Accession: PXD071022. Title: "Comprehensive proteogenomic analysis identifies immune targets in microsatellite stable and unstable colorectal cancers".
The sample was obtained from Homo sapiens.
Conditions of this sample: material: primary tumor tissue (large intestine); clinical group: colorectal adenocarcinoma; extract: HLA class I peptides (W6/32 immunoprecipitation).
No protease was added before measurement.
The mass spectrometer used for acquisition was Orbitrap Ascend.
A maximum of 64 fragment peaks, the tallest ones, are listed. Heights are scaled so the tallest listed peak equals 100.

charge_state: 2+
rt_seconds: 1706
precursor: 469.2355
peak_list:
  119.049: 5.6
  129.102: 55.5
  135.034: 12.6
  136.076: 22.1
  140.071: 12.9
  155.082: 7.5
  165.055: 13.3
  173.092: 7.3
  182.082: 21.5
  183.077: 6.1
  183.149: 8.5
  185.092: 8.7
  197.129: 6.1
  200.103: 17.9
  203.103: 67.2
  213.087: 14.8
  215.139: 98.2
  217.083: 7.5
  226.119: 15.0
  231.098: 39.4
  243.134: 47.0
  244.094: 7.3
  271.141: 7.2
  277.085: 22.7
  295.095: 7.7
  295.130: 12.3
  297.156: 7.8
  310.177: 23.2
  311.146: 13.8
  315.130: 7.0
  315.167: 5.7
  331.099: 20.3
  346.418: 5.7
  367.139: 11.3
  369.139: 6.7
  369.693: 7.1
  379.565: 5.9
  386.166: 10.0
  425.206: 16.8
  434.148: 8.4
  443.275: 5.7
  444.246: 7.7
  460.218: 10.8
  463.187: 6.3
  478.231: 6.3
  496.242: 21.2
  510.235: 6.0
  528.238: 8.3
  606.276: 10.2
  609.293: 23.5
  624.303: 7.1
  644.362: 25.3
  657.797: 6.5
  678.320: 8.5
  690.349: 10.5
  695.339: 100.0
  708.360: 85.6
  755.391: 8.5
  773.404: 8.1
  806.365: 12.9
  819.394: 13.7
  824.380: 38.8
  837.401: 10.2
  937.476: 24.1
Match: LEAQADKY
Reliability: 99%
Mods: none; Elemental formula: C41H64N10O15; Explained intensity: 39%; Backbone bonds with an ion: 7 of 7; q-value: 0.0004
Peak assignments: 136.076 [Y immonium]; 182.082 [y1]; 215.139 [a2]; 243.134 [b2]; 271.141 [int AQA]; 310.177 [y2]; 315.130 [int QAD]; 315.167 [int ADK]; 369.693 [b7-H2O++]; 386.166 [int AQAD]; 425.206 [y3]; 478.231 [y4-H2O]; 496.242 [y4]; 624.303 [y5]; 695.339 [y6]; 806.365 [y7-H2O]; 824.380 [y7]